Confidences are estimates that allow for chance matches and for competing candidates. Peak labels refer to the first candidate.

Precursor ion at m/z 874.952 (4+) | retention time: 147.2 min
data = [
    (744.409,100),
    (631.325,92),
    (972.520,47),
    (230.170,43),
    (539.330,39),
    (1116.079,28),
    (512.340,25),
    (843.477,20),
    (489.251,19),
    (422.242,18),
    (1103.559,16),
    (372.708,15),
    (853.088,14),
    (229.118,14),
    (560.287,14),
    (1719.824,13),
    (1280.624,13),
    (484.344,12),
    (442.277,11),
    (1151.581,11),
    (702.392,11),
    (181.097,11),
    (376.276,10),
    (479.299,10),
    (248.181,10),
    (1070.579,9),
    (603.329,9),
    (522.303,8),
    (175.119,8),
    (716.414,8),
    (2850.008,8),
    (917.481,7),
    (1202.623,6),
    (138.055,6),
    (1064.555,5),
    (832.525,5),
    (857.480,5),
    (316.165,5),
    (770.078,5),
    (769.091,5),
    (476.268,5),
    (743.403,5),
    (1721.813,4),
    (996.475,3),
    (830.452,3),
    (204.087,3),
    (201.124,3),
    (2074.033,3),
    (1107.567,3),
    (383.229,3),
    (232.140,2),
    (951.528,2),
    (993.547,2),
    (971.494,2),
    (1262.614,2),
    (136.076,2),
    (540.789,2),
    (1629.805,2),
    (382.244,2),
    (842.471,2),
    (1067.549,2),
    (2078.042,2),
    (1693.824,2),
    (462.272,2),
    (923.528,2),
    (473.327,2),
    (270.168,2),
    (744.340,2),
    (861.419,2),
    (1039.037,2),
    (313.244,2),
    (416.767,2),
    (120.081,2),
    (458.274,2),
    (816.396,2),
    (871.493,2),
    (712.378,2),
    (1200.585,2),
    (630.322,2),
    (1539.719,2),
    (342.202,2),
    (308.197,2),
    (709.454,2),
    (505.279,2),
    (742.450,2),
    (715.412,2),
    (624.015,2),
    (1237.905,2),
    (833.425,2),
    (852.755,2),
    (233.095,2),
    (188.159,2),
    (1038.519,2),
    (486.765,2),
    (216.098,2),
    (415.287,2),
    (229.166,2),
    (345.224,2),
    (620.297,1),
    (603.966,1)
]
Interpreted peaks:
y1: 175.12
y2: 232.14
y3: 345.22
y4: 442.28
y5: 539.33
y5(2+): 270.17
y6: 702.39
y7: 830.45
y8: 917.48
y9: 1064.56
y10: 1151.58
y11: 1280.62
y13: 1539.72
b3: 489.25
b4: 560.29
b5: 631.33
b6: 744.41
b7: 843.48
b8: 972.52
b9: 1103.56
b10: 1202.62
b13(2+): 857.48
y5-NH3: 522.30
y11-H2O: 1262.61
y15-CH4SO: 1719.82
a5: 603.33
a6: 716.41
int(VE-CO): 201.12
int(SQ): 216.10
int(VE): 229.12
int(PPL): 308.20
int(IVE): 342.20
int(GK(tmt)): 415.29
int(PGK(tmt)): 512.34
immonium F: 120.08
immonium Y: 136.08
intact tag: 230.17
Suggested sequence: (tmt)-SGDAAIVEMVPGK(tmt)PM(ox)C(cam)VESFSQYPPLGR [very likely]
Formula: C148[13C]8H248N36[15N]2O46S3
Bonds covered: 21 of 27
Protein match: Elongation factor 1-alpha 2 (EEF1A2, Q05639)
Location: 396-423
Taxon: Homo sapiens
Order not shown by the fragments: S1-D3, P11-K13, P14-M15, C16-V17

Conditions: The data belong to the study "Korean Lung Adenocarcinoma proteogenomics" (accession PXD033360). The specimen is from Homo sapiens. Recorded for this sample: material: lung tissue; clinical group: never-smoker lung adenocarcinoma without EGFR or ALK alteration; extract: tryptic peptides, high-pH reversed-phase fraction, global proteome; fraction: 3. Protein cleavage by trypsin. Spectra were recorded on Q Exactive using HCD fragmentation.